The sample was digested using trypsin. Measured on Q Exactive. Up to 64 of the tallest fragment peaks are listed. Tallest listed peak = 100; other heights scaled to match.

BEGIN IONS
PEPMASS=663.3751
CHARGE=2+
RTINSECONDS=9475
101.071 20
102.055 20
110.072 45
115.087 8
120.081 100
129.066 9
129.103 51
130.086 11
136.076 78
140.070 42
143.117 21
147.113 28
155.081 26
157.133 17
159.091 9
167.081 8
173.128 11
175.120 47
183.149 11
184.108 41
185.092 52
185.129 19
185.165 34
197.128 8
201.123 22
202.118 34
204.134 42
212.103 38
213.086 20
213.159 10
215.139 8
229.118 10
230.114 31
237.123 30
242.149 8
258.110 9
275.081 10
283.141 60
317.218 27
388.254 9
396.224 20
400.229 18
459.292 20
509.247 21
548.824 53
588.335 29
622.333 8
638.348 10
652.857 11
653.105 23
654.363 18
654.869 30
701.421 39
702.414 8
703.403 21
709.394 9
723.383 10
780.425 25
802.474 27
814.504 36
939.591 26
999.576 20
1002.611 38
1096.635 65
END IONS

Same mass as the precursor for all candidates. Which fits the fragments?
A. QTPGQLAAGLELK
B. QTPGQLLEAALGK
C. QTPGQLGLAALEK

B.

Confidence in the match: near certain, 98%
What each peak is:
- a1, 101.071
- imm. E, 102.055
- y1-H2O, 129.103
- y1-NH3, 130.086
- y1, 147.113
- a2, 202.118
- y2, 204.134
- b2-H2O, 212.103
- b2-NH3, 213.086
- b2, 230.114
- ALG internal, 242.149
- PGQ internal, 283.141
- y3, 317.218
- y4, 388.254
- PGQL internal, 396.224
- y5, 459.292
- y11^2, 548.824
- y6, 588.335
- PGQLLE internal, 638.348
- precursor-H2O^2, 654.363
- precursor-NH3^2, 654.869
- y7, 701.421
- y8, 814.504
- y10, 999.576
- y11, 1096.635